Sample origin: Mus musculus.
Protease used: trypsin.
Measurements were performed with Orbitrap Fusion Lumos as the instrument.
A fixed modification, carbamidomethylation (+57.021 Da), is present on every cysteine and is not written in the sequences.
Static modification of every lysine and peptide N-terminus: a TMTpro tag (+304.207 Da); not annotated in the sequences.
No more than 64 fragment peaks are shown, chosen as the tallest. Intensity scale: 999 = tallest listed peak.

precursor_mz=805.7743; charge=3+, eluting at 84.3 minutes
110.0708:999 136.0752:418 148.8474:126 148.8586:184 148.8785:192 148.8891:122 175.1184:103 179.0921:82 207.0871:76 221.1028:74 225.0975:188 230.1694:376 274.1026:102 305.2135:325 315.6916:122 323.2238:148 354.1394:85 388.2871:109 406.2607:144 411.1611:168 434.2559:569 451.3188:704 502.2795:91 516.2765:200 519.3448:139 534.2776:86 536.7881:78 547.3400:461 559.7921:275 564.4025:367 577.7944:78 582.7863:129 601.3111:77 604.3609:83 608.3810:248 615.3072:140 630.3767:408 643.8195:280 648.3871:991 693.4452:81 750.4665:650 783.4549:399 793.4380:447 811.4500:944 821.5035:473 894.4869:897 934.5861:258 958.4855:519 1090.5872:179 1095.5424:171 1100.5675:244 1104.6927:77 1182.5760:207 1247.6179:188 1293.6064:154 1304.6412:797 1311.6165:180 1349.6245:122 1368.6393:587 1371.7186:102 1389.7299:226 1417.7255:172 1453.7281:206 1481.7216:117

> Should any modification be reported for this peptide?
Yes. Modification entry: oxidation on M5.

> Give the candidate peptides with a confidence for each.
EITYM(+15.99)HSEGILAGELK
Probability: 0.99

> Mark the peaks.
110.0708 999 immonium H
136.0752 418 immonium Y
148.8474 126 ?
148.8586 184 ?
148.8785 192 ?
148.8891 122 ?
175.1184 103 ?
179.0921 82 ?
207.0871 76 internal HS-H2O
221.1028 74 ?
225.0975 188 internal HS
230.1694 376 ?
274.1026 102 internal SEG
305.2135 325 cleaved tag
315.6916 122 ?
323.2238 148 ?
354.1394 85 internal HSE
388.2871 109 ?
406.2607 144 a1
411.1611 168 internal HSEG
434.2559 569 b1
451.3188 704 y1
502.2795 91 ?
516.2765 200 ?
519.3448 139 a2
534.2776 86 ?
536.7881 78 ?
547.3400 461 b2
559.7921 275 ?
564.4025 367 y2
577.7944 78 ?
582.7863 129 b7-H2O 2+
601.3111 77 ?
604.3609 83 ?
608.3810 248 ?
615.3072 140 ?
630.3767 408 b3-H2O
643.8195 280 ?
648.3871 991 b3
693.4452 81 y3
750.4665 650 y4
783.4549 399 a4
793.4380 447 b4-H2O
811.4500 944 b4
821.5035 473 y5
894.4869 897 b5-CH4SO
934.5861 258 y6
958.4855 519 b5
1090.5872 179 ?
1095.5424 171 b6
1100.5675 244 ?
1104.6927 77 y8
1182.5760 207 b7
1247.6179 188 b8-CH4SO
1293.6064 154 b8-H2O
1304.6412 797 b9-CH4SO
1311.6165 180 b8
1349.6245 122 ?
1368.6393 587 b9
1371.7186 102 ?
1389.7299 226 ?
1417.7255 172 b10-CH4SO
1453.7281 206 a10
1481.7216 117 b10

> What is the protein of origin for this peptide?
Glutamine--fructose-6-phosphate aminotransferase [isomerizing] 1 (Gfpt1, P47856), residues 577 to 592; the same sequence is also encoded elsewhere (other genes: 1).

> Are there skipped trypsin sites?
Zero missed sites.

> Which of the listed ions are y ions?
y1, y2, y3, y4, y5, y6 and y8.